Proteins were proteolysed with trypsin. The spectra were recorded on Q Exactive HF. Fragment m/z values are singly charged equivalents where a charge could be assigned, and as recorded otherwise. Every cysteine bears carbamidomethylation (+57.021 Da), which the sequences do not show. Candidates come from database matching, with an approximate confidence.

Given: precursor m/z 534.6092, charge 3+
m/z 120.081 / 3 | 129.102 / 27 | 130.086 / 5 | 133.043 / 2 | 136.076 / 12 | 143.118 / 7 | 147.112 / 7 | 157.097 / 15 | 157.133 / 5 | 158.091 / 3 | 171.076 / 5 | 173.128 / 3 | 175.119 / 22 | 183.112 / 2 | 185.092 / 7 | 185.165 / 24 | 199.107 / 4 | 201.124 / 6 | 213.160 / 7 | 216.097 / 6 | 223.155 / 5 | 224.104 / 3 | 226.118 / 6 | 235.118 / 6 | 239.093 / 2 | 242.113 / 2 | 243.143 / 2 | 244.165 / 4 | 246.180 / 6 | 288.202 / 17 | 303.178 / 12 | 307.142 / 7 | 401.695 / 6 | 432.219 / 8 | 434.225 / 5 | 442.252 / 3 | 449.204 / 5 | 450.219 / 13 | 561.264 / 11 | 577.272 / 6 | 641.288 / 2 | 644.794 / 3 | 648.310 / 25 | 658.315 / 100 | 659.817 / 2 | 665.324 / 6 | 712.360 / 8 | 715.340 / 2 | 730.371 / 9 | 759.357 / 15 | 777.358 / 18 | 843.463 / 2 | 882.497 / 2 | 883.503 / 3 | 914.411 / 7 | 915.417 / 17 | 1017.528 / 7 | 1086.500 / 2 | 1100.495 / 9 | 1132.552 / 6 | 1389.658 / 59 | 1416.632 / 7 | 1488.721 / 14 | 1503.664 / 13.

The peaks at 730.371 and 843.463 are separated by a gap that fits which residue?
The distance between the peaks is 113.092, which fits the residue mass of leucine or isoleucine (L/I), 113.084.

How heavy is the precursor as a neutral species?
The calculation (m/z − 1.00728) × 3 returns 1600.806 Da.

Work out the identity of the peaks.
  175.119 y1
  303.178 y2
  432.219 y3
  561.264 y4
  658.315 y5
  759.357 y6
  243.143 b2
  730.371 b7
  843.463 b8
  158.091 y1-NH3
  641.288 y5-NH3
  226.118 b2-NH3
  712.360 b7-H2O

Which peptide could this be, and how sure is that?
NKVDVSSLTPEEQR
P(correct): 98%
Alternatives: -

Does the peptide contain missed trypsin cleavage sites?
The count is 1, after K2.

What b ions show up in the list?
b2, b7 and b8.